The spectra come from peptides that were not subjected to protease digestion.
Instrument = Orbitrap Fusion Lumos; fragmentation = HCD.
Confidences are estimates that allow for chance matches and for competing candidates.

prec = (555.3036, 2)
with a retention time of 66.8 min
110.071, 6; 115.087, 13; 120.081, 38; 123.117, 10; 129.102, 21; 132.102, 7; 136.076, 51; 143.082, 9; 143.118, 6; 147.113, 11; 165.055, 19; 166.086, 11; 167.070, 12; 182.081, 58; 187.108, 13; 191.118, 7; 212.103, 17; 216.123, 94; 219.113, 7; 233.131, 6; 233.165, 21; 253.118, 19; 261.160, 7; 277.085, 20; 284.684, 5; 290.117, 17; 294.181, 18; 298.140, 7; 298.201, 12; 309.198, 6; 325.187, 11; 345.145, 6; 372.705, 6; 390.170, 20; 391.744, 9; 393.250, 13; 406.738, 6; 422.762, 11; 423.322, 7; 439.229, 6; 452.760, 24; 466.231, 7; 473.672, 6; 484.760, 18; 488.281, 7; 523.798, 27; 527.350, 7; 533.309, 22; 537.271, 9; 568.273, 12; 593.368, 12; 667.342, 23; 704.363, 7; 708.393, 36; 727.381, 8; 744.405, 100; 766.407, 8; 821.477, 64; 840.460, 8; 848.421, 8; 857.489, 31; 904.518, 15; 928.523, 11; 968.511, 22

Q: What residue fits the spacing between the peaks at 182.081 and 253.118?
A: Difference 71.037, in line with alanine (A) (residue mass 71.037).

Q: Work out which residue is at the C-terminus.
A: Tyrosine (Y)

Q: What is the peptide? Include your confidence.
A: KQYLPNIAY
Assignment confidence: almost certain, 99%
Also possible: -

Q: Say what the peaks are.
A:
m/z 136.076: imm. Y
m/z 182.081: y1
m/z 253.118: y2
m/z 325.187: internal LPN
m/z 372.705: b6++
m/z 533.309: b4
m/z 727.381: b6-NH3
m/z 744.405: b6
m/z 840.460: b7-NH3
m/z 857.489: b7
m/z 928.523: b8
Probable second peptide in the scan: AAM(+15.99)LDTVVFK, charge 2, m/z 555.80; its peaks: b2 143.082, y1 147.113, b3 290.117, y2 294.181, y3 393.250, y5 593.368, y6 708.393, y7 821.477, y8 968.511